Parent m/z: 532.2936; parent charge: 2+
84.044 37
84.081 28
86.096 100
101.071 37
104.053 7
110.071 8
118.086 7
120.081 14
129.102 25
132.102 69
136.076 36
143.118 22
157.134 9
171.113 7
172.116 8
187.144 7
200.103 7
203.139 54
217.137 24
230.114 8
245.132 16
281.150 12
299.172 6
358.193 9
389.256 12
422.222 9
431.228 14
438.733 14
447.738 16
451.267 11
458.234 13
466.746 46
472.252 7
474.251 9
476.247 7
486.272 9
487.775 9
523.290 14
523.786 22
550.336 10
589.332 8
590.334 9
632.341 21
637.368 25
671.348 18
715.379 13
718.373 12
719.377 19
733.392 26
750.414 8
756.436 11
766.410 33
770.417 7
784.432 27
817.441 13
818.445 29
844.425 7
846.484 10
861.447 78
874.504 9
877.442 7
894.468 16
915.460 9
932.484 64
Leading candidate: KIFNESVNI - 0.90
PTMs: none
Precursor error: +1.6 ppm
Explained peaks:
84.044 37 immonium E-H2O
84.081 28 immonium K-NH3
86.096 100 immonium L/I
101.071 37 unassigned
104.053 7 unassigned
110.071 8 unassigned
118.086 7 unassigned
120.081 14 immonium F
129.102 25 unassigned
132.102 69 y1+
136.076 36 unassigned
143.118 22 unassigned
157.134 9 unassigned
171.113 7 unassigned
172.116 8 unassigned
187.144 7 unassigned
200.103 7 unassigned
203.139 54 unassigned
217.137 24 unassigned
230.114 8 unassigned
245.132 16 unassigned
281.150 12 unassigned
299.172 6 unassigned
358.193 9 unassigned
389.256 12 b3+
422.222 9 unassigned
431.228 14 unassigned
438.733 14 unassigned
447.738 16 unassigned
451.267 11 unassigned
458.234 13 b8-NH3++
466.746 46 b8++
472.252 7 unassigned
474.251 9 unassigned
476.247 7 unassigned
486.272 9 b4-NH3+
487.775 9 unassigned
523.290 14 precursor-H2O++
523.786 22 precursor-NH3++
550.336 10 unassigned
589.332 8 unassigned
590.334 9 unassigned
632.341 21 b5+
637.368 25 unassigned
671.348 18 unassigned
715.379 13 unassigned
718.373 12 unassigned
719.377 19 b6+
733.392 26 unassigned
750.414 8 unassigned
756.436 11 unassigned
766.410 33 unassigned
770.417 7 unassigned
784.432 27 unassigned
817.441 13 unassigned
818.445 29 b7+
844.425 7 unassigned
846.484 10 unassigned
861.447 78 unassigned
874.504 9 unassigned
877.442 7 unassigned
894.468 16 unassigned
915.460 9 b8-NH3+
932.484 64 b8+
Probable co-eluting peptide: GLQESVRYI, 2+, precursor 532.79. Ions: b2+ 171.113, b3+ 299.172, y3+ 451.267, y4+ 550.336, y5+ 637.368, y6+ 766.410, b7+ 770.417, y7+ 894.468

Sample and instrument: Taxonomy: Homo sapiens. Recorded for this sample: run type: fraction series; strain: SK-N-MC expressing HLA-A*02:01; material: cells; health: Ewing sarcoma; treatment: interferon gamma; dose: 100 IU/mL; time: 24 h; extract: HLA class I peptides (bb7.2 immunoprecipitation); fraction: 9. The peptides were not produced by a protease digestion step. These are HCD spectra acquired on Orbitrap Fusion.